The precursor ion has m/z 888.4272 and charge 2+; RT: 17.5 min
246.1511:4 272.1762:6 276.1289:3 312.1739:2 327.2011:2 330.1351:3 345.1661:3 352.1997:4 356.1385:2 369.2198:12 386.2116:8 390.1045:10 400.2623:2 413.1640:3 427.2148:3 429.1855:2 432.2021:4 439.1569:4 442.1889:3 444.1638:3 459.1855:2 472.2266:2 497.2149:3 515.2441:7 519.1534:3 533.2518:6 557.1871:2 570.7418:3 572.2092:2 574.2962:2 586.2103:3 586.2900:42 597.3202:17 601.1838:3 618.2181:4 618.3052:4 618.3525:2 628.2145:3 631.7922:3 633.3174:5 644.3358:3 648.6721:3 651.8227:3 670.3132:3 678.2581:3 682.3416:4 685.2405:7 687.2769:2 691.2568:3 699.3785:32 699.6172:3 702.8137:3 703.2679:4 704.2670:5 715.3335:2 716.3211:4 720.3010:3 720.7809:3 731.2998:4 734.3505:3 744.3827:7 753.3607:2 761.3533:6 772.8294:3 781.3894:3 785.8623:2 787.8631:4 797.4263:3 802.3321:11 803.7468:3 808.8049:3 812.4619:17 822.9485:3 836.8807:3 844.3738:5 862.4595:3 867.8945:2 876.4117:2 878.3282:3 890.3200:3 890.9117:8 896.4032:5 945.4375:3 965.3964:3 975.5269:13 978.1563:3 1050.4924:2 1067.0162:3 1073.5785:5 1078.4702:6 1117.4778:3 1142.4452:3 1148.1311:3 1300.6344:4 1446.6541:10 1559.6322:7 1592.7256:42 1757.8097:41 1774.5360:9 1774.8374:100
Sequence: GSNNTELQTSFPMPPR
Certainty: 90%
Calculated monoisotopic mass: 1774.8308 Da | Mass error: +5.1 ppm | Intensity explained: 9% | Cleavages seen: 8 of 15 | Taxon: Akkermansia muciniphila
Labelled peaks: [(272.1762, "y2"), (369.2198, "y3"), (597.3202, "y5"), (744.3827, "y6"), (651.8227, "y11(2+)"), (716.3211, "b7"), (844.3738, "b8"), (945.4375, "b9"), (352.1997, "y3-NH3"), (586.2103, "b6-NH3")]

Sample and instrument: The sample originates from Akkermansia muciniphila ATCC BAA-835. Recorded for this sample: strain: ATCC BAA-835; treatment: monoculture; medium: BHI base medium; material: cell pellet; time: 24 h. Digestion enzyme: trypsin. The measurements were made on timsTOF Pro.